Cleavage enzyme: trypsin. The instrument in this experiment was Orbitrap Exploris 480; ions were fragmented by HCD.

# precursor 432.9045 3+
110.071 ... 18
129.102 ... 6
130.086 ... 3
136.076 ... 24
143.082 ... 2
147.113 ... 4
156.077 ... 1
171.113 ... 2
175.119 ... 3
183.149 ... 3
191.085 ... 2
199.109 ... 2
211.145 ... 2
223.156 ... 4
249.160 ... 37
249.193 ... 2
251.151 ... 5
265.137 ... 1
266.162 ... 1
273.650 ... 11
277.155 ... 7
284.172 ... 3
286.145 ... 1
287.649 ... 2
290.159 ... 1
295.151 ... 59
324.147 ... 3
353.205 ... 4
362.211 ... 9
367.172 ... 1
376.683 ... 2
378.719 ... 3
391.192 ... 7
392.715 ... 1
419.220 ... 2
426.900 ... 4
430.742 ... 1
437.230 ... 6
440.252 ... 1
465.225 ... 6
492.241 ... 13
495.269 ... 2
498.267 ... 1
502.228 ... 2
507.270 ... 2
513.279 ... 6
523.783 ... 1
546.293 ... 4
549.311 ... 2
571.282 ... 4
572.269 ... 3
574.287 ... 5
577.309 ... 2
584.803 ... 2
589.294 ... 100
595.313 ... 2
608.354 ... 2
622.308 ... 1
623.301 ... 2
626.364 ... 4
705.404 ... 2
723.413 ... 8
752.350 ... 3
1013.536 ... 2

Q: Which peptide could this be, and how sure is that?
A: HLWHPLTQHK
Conf.: 0.99

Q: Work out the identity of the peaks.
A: 110.071 is imm. H | 362.211 is y6²⁺ | 723.413 is y6 | 129.102 is y1-H2O | 513.279 is y4 | 437.230 is b3 | 574.287 is b4 | 251.151 is b2 | 353.205 is y6-H2O²⁺ | 147.113 is y1 | 626.364 is y5 | 426.900 is p-H2O³⁺ | 546.293 is a4 | 223.156 is a2 | 130.086 is y1-NH3 | 284.172 is y2 | 419.220 is b3-H2O | 608.354 is y5-H2O | 705.404 is y6-H2O | 495.269 is y4-H2O | 1013.536 is b8 | 577.309 is internal PLTQH | 507.270 is b8²⁺ | 287.649 is b4²⁺ | 392.715 is b6²⁺ | 523.783 is y8²⁺ | 367.172 is internal TQH | 440.252 is internal PLTQ | 266.162 is y2-H2O | 430.742 is y7²⁺ | 498.267 is b8-H2O²⁺

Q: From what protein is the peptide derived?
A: Adenosylmethionine-8-amino-7-oxononanoate aminotransferase (bioA, F0RER0, Cellulophaga lytica), residues 10 to 19.

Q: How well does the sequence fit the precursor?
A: The expected m/z is 432.9035, making the error +2.3 ppm.

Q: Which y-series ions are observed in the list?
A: y1, y2, y4, y5, y6, y7 and y8.